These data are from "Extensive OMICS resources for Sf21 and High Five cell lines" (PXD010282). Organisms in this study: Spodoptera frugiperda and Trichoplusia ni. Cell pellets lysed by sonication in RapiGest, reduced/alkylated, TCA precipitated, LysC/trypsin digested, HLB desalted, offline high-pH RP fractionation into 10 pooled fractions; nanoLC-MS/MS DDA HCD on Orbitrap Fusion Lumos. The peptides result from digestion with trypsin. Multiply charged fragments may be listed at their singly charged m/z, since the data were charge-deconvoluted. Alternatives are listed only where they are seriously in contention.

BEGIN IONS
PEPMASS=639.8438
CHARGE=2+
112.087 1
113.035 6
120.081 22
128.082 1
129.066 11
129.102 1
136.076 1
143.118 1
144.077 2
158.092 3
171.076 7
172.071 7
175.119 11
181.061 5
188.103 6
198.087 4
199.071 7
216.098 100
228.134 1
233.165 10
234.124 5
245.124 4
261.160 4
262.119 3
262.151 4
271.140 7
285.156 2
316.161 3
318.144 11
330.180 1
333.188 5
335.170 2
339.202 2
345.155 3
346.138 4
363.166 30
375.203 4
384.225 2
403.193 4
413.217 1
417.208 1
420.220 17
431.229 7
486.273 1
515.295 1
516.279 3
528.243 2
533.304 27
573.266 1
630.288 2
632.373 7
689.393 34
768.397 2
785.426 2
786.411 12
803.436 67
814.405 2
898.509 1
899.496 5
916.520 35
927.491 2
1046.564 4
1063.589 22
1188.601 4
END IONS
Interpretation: TNFLNGVISASR (very strong)
PTMs: none
Chemical formula: C55H91N17O18
Calculated monoisotopic mass: 1277.6728 Da
Mass error: +0.2 ppm
Matched intensity: 88%
Backbone bonds with an ion: 10 of 11
Precursor neutral mass: 1277.673 Da
Annotation: imm(R-17) (112.087), imm(F) (120.081), internal NG-28 (144.077), y1-17 (158.092), internal NG (172.071), y1 (175.119), a2 (188.103), b2-18 (198.087), b2-17 (199.071), b2 (216.098), internal LN (228.134), internal FL-28 (233.165), internal NF-28 (234.124), y2-17 (245.124), internal FL (261.160), internal NF (262.119), y2 (262.151), internal NGV (271.140), internal LNG (285.156), y3-17 (316.161), y3 (333.188), a3 (335.170), b3-18 (345.155), b3-17 (346.138), b3 (363.166), internal NFL (375.203), internal LNGV (384.225), y4-17 (403.193), y4 (420.220), y5-18 (515.295), y5-17 (516.279), y5 (533.304), b5-17 (573.266), b6-17 (630.288), y6 (632.373), y7 (689.393), y8-18 (785.426), y8-17 (786.411), y8 (803.436), y9-18 (898.509), y9-17 (899.496), y9 (916.520), y10-17 (1046.564), y10 (1063.589)